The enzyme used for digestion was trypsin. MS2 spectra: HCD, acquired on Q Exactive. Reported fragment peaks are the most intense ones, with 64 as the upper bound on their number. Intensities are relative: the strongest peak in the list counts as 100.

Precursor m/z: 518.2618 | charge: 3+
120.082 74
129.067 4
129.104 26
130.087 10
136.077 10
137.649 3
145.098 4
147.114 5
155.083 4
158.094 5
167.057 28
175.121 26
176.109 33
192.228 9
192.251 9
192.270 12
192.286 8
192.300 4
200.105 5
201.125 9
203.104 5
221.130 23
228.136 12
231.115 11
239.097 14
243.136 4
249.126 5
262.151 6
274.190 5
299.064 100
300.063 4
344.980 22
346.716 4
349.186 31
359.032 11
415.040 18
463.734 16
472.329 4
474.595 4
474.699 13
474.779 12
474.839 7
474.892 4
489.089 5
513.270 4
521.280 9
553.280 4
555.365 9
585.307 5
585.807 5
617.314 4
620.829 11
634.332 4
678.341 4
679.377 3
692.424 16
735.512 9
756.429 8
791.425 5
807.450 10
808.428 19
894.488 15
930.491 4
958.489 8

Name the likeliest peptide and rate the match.
FTAGAFSDHM[+15.9949]ALLR 0.99

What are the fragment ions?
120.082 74 imm F
129.067 4 unassigned
129.104 26 unassigned
130.087 10 unassigned
136.077 10 unassigned
137.649 3 unassigned
145.098 4 unassigned
147.114 5 unassigned
155.083 4 unassigned
158.094 5 y1-NH3
167.057 28 unassigned
175.121 26 y1
176.109 33 unassigned
192.228 9 unassigned
192.251 9 unassigned
192.270 12 unassigned
192.286 8 unassigned
192.300 4 unassigned
200.105 5 internal-AGA
201.125 9 unassigned
203.104 5 unassigned
221.130 23 a2
228.136 12 unassigned
231.115 11 b2-H2O
239.097 14 unassigned
243.136 4 unassigned
249.126 5 b2
262.151 6 unassigned
274.190 5 unassigned
299.064 100 unassigned
300.063 4 unassigned
344.980 22 unassigned
346.716 4 unassigned
349.186 31 unassigned
359.032 11 unassigned
415.040 18 unassigned
463.734 16 unassigned
472.329 4 y4
474.595 4 unassigned
474.699 13 unassigned
474.779 12 unassigned
474.839 7 unassigned
474.892 4 unassigned
489.089 5 unassigned
513.270 4 unassigned
521.280 9 y9-CH4SO++
553.280 4 y9++
555.365 9 y5-CH4SO
585.307 5 unassigned
585.807 5 unassigned
617.314 4 y11++
620.829 11 unassigned
634.332 4 unassigned
678.341 4 unassigned
679.377 3 unassigned
692.424 16 y6-CH4SO
735.512 9 unassigned
756.429 8 y6
791.425 5 unassigned
807.450 10 unassigned
808.428 19 unassigned
894.488 15 y8-CH4SO
930.491 4 unassigned
958.489 8 y8

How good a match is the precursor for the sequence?
The deviation from the calculated m/z of 518.2574 is +8.5 ppm.

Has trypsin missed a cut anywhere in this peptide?
Missed sites: 0.